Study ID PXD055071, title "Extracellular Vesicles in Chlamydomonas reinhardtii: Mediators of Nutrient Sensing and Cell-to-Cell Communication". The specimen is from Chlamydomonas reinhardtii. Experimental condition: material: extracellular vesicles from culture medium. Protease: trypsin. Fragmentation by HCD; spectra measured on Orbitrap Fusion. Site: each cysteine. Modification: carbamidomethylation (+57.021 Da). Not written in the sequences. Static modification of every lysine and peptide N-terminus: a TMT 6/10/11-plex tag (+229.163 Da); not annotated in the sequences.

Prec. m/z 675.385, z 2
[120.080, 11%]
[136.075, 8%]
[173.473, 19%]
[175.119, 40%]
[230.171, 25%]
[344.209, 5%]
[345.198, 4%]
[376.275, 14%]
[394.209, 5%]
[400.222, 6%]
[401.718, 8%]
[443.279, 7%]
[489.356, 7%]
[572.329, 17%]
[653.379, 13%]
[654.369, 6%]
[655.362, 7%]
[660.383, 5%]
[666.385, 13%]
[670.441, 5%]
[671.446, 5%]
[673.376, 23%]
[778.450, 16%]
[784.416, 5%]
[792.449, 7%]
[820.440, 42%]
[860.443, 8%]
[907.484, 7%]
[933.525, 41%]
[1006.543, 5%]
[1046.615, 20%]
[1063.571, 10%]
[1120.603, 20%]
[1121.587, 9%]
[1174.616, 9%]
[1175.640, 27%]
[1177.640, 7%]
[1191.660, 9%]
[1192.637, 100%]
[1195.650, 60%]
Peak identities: 820.440 (b6), 933.525 (b7), 175.119 (y1), 1175.640 (b9), 230.171 (whole tag), 673.376 (b5), 1046.615 (b8), 572.329 (b4), 778.450 (y6), 666.385 (prec-18(2+)), 120.080 (Imm-F), 1063.571 (y9), 443.279 (b3), 655.362 (b5-18), 907.484 (y7), 792.449 (a6), 400.222 (y3-17), 344.209 (b2), 1006.543 (y8), 660.383 (y5-17)
Best hit: GGVETFLLER, confident, 99%
Elemental formula: C58[13C]4H101N14[15N]O18; Monoisotopic mass: 1348.7554 Da; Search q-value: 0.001; Neutral mass: 1348.755 Da